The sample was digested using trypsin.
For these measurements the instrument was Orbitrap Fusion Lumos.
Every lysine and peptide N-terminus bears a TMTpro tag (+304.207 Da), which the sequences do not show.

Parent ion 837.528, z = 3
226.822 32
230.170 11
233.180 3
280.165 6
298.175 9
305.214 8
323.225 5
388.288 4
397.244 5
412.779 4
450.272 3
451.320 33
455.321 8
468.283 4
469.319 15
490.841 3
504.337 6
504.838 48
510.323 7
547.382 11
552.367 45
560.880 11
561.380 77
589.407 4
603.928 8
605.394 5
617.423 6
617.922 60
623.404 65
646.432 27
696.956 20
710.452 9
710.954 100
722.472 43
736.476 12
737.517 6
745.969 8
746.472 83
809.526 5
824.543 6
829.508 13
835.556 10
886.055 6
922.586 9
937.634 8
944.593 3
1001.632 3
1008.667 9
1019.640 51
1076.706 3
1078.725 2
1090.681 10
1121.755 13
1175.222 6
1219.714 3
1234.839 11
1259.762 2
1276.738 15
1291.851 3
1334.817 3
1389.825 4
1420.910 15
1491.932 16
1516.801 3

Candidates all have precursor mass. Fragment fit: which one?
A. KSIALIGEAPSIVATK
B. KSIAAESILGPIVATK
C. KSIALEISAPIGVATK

A; KSIALIGEAPSIVATK. Matched b and y ions per candidate: 30 for A, 13 for B and 15 for C.

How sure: firm, 99%
Matched peaks: y(1) (451.320) | y(2) (552.367) | y(3) (623.404) | y(4) (722.472) | y(5) (835.556) | y(6) (922.586) | y(7) (1019.640) | y(7)++ (510.323) | y(8) (1090.681) | y(9) (1219.714) | y(10) (1276.738) | y(11) (1389.825) | b(1) (737.517) | b(2) (824.543) | b(2)++ (412.779) | b(3) (937.634) | b(3)++ (469.319) | b(4) (1008.667) | b(4)++ (504.838) | b(5) (1121.755) | b(5)++ (561.380) | b(6) (1234.839) | b(6)++ (617.922) | b(7) (1291.851) | b(7)++ (646.432) | b(8) (1420.910) | b(8)++ (710.954) | b(9) (1491.932) | b(9)++ (746.472) | b(13)++ (944.593) | y(3)-H2O (605.394) | y(7)-H2O (1001.632) | b(11)-H2O++ (829.508) | b(12)-H2O++ (886.055) | internal-PSI-H2O (280.165) | internal-PSI (298.175) | internal-PSIV (397.244) | internal-PSIVA (468.283) | tag ion (305.214)